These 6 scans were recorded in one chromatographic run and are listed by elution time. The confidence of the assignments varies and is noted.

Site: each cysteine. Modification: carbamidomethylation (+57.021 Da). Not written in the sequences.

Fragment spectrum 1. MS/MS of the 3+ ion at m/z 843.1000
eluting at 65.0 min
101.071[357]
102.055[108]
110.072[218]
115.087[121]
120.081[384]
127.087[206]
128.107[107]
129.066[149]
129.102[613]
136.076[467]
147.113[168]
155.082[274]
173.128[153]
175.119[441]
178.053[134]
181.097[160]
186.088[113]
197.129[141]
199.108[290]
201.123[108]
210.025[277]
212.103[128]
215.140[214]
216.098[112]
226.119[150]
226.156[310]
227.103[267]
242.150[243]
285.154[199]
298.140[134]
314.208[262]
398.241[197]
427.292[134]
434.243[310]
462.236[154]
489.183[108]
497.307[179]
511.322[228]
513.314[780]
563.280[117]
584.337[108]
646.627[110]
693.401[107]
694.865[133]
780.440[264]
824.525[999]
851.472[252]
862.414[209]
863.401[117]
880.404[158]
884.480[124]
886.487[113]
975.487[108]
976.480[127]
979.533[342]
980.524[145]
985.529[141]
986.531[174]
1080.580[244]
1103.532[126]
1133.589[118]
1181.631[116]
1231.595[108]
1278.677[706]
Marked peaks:
m/z 175.119: y1 +R
m/z 693.401: y6
m/z 780.440: y7 +S
m/z 851.472: y8 +A
m/z 979.533: y10 +GA
m/z 1080.580: y11 +T
m/z 1181.631: y12 +T
m/z 1278.677: y13 +P
m/z 226.119: b2 +QP
m/z 880.404: b9
m/z 694.865: y14-H2O++
m/z 462.236: b5-NH3
m/z 563.280: b6-NH3
m/z 862.414: b9-H2O
m/z 863.401: b9-NH3
m/z 975.487: b10-H2O
m/z 976.480: b10-NH3
m/z 1103.532: b11-H2O
m/z 1231.595: b12-H2O
m/z 101.071: a1
m/z 216.098: internal-ASG
m/z 136.076: immonium Y
Call: QPGPVTN(deam)GQLQQPTTGAASGGYIKR (confidence 0.80); or QPGPVTNGQ(deam)LQQPTTGAASGGYIKR (confidence 0.05)
Precursor neutral mass: 2526.278 Da

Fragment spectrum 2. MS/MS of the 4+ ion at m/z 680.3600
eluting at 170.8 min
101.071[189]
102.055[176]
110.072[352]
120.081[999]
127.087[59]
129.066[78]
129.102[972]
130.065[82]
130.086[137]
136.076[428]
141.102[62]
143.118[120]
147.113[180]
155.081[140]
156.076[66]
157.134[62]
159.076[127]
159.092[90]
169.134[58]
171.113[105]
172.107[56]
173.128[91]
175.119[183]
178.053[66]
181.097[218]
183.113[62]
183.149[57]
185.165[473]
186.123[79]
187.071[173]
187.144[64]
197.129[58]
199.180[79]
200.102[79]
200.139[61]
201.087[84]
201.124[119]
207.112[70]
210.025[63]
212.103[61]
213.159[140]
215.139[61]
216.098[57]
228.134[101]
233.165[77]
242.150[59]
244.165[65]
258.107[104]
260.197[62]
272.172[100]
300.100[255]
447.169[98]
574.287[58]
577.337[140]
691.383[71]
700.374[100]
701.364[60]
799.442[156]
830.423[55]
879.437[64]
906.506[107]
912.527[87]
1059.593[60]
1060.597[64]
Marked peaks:
m/z 147.113: y1 +K
m/z 260.197: y2 +I
m/z 577.337: y5 +PGY
m/z 691.383: y6 +N
m/z 906.506: y8 +SK
m/z 213.159: b2 +IV
m/z 129.102: y1-H2O
m/z 130.086: y1-NH3
m/z 185.165: a2
m/z 101.071: immonium Q
m/z 102.055: immonium E
m/z 136.076: immonium Y
Call: IVQAEGEAEAAKMLGEALSKNPGYIK as its M+1 isotope (confidence 0.60)
Precursor neutral mass: 2717.411 Da (M+1 peak)

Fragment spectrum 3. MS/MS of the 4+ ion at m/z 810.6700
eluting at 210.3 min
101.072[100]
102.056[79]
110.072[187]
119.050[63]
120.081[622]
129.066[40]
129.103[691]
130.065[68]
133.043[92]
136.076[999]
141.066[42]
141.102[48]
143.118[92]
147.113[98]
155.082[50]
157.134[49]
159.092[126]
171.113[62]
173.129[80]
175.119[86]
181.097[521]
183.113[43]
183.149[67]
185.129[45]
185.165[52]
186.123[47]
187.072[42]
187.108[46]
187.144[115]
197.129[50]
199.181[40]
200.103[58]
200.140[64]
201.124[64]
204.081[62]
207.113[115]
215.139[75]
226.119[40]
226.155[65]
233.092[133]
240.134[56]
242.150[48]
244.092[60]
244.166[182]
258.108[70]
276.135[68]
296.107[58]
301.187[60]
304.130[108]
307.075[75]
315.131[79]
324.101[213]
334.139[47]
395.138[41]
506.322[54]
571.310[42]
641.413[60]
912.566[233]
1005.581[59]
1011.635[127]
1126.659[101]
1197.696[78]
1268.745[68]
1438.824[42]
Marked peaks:
m/z 147.113: y1 +K
m/z 244.166: y2 +P
m/z 641.413: y5 +QRL
m/z 912.566: y8 +GTL
m/z 1011.635: y9 +V
m/z 506.322: y9++
m/z 1126.659: y10 +D
m/z 1197.696: y11 +A
m/z 1268.745: y12 +A
m/z 1438.824: y14 +GL
m/z 324.101: b2 +YC
m/z 395.138: b3 +A
m/z 129.103: y1-H2O
m/z 226.155: y2-H2O
m/z 296.107: a2
m/z 242.150: internal-GLA
m/z 258.108: internal-AAD
m/z 315.131: internal-AQD
m/z 334.139: internal-DAF
m/z 101.072: immonium Q
m/z 102.056: immonium E
m/z 120.081: immonium F
m/z 133.043: immonium C(cam)
m/z 136.076: immonium Y
Call: YCAQDAFFQVKEVDVGLAADVGTLQRLPK as its M+1 isotope (confidence 0.90)
Mods: only the fixed ones; Chemical formula: C145H228N38O44S; Explained intensity: 57%; Precursor neutral mass: 3238.651 Da (M+1 peak)

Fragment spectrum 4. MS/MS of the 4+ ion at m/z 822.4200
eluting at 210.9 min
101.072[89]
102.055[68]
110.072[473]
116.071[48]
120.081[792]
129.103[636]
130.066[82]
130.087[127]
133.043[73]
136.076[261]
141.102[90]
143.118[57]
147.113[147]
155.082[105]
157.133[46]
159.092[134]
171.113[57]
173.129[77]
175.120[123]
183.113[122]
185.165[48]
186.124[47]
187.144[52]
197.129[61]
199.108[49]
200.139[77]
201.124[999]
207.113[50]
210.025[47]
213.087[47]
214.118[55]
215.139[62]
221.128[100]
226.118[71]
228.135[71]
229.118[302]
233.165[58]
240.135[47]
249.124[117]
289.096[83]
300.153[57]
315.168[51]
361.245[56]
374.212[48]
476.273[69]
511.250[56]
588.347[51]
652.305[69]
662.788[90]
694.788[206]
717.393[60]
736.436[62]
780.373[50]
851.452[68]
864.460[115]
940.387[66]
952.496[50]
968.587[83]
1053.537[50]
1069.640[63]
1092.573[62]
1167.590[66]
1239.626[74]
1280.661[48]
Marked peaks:
m/z 147.113: y1 +K
m/z 361.245: y3 +TI
m/z 476.273: y4 +D
m/z 736.436: y6 +FL
m/z 851.452: y7 +D
m/z 952.496: y8 +T
m/z 1053.537: y9 +T
m/z 1167.590: y10 +N
m/z 1280.661: y11 +L
m/z 229.118: b2 +DL
m/z 300.153: b3 +A
m/z 129.103: y1-H2O
m/z 130.087: y1-NH3
m/z 201.124: a2
m/z 143.118: internal-GL-CO
m/z 171.113: internal-GL
m/z 186.124: internal-NV-CO
m/z 187.144: internal-TI-CO
m/z 197.129: internal-TI-H2O
m/z 200.139: internal-LN-CO
m/z 214.118: internal-NV
m/z 215.139: internal-TI
m/z 228.135: internal-LN
m/z 289.096: internal-AGC
m/z 315.168: internal-LSN
m/z 102.055: immonium E
m/z 110.072: immonium H
m/z 120.081: immonium F
m/z 133.043: immonium C(cam)
Call: DLAGCIHGLSNVKLNEHFLNTTDFLDTIK as its M+1 isotope (confidence 0.80)
Precursor neutral mass: 3285.651 Da (M+1 peak)

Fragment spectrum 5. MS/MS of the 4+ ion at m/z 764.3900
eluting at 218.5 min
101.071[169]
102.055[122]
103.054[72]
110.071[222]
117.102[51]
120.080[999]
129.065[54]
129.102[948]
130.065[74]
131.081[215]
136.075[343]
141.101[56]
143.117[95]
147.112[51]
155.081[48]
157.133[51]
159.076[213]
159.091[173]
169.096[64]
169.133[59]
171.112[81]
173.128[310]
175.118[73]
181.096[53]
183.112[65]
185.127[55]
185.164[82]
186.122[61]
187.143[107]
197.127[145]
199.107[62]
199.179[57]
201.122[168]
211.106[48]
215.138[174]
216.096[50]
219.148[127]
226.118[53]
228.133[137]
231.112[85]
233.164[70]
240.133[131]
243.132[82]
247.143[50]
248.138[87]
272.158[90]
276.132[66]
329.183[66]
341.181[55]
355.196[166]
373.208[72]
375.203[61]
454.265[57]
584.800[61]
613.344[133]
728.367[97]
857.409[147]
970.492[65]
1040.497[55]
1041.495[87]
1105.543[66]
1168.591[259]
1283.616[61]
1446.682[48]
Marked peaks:
m/z 147.112: y1 +K
m/z 613.344: y4 +FYR
m/z 728.367: y5 +D
m/z 857.409: y6 +E
m/z 970.492: y7 +I
m/z 1168.591: y9 +PT
m/z 584.800: y9++
m/z 1283.616: y10 +D
m/z 1446.682: y11 +Y
m/z 159.076: b2 +SA
m/z 272.158: b3 +L
m/z 373.208: b4 +T
m/z 129.102: y1-H2O
m/z 355.196: b4-H2O
m/z 454.265: b5-H2O
m/z 131.081: a2
m/z 375.203: internal-VQF
m/z 101.071: immonium Q
m/z 102.055: immonium E
m/z 120.080: immonium F
m/z 136.075: immonium Y
Call: SALTVQFVTGSFIEKYDPTIEDFYRK (confidence 0.90)
Mods: none; Chemical formula: C142H212N32O43; Explained intensity: 53%; Precursor neutral mass: 3053.531 Da

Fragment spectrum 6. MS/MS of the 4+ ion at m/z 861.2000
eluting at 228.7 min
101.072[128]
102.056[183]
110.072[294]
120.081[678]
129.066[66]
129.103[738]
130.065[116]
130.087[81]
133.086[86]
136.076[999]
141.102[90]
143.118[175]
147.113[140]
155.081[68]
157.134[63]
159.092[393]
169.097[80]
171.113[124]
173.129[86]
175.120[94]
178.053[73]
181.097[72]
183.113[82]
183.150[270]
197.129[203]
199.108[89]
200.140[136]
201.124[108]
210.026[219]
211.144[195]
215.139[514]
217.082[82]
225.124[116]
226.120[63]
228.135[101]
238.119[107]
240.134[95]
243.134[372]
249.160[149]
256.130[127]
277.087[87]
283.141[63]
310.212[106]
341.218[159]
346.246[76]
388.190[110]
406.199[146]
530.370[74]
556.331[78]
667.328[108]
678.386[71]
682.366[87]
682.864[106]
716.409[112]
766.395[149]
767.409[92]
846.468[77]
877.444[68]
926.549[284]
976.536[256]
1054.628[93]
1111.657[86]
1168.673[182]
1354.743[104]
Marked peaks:
m/z 147.113: y1 +K
m/z 346.246: y3 +AK
m/z 530.370: y5 +AI
m/z 1054.628: y10
m/z 1111.657: y11 +G
m/z 556.331: y11++
m/z 1168.673: y12 +G
m/z 1354.743: y13 +W
m/z 243.134: b2 +EL
m/z 406.199: b3 +Y
m/z 129.103: y1-H2O
m/z 130.087: y1-NH3
m/z 225.124: b2-H2O
m/z 388.190: b3-H2O
m/z 102.056: a1
m/z 215.139: a2
m/z 226.120: internal-GPA
m/z 283.141: internal-PAN
m/z 101.072: immonium Q
m/z 136.076: immonium Y
m/z 159.092: immonium W
Call: ELYLEEALQN(deam)ERDLLGTVWGGPANLEAIAKK (confidence 0.40); or ELYLEEALQ(deam)NERDLLGTVWGGPANLEAIAKK (confidence 0.30); or ELYLEEALQNERDLLGTVWGGPANLEAIAKK as its M+1 isotope (confidence 0.15)
Precursor neutral mass: 3440.771 Da

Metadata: The sample comes from Homo sapiens. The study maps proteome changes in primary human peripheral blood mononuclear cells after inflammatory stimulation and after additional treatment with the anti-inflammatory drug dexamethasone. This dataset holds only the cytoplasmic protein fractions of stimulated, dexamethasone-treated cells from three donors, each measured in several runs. Conditions of this sample: material: peripheral blood mononuclear cells; treatment: inflammatory stimulation plus dexamethasone; extract: cytoplasmic proteins. The digestion used trypsin. Ion dissociation was performed by HCD.